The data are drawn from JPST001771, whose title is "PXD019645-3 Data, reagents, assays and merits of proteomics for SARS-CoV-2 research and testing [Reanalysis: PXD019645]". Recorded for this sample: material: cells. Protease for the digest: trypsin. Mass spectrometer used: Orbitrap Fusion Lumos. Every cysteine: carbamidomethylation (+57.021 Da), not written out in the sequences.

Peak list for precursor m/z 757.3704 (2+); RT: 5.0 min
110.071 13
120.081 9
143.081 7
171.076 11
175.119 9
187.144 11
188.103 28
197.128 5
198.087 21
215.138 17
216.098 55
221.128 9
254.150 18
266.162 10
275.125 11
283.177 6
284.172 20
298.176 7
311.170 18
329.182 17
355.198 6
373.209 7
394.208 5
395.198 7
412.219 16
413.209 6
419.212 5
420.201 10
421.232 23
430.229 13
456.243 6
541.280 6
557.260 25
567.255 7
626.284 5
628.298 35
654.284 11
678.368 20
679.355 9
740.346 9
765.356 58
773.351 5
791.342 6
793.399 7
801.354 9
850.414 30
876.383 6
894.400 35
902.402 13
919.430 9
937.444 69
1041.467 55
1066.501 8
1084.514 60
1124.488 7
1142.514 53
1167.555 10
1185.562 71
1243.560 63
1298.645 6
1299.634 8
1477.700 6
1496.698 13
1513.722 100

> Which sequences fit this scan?
NTLTFSGDGSLHHK (98%)

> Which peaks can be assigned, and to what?
1185.56 [y11], 937.44 [y9], 1084.51 [y10], 216.10 [b2], 850.41 [y8], 188.10 [a2], 421.23 [y3], 198.09 [b2-H2O], 678.37 [y6], 284.17 [y2], 311.17 [b3-H2O], 329.18 [b3], 215.14 [TL internal], 412.22 [b4-H2O], 430.23 [b4], 110.07 [immonium H], 187.14 [TL-CO internal], 275.13 [HH internal], 266.16 [y2-H2O], 1167.56 [y11-H2O], 919.43 [y9-H2O], 120.08 [immonium F], 1066.50 [y10-H2O], 793.40 [y7], 1298.65 [y12], 197.13 [TL-H2O internal]

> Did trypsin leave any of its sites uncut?
Zero missed sites.

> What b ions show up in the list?
b2, b3 and b4.

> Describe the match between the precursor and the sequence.
The error is -3.9 ppm, given a calculated m/z of 757.3733.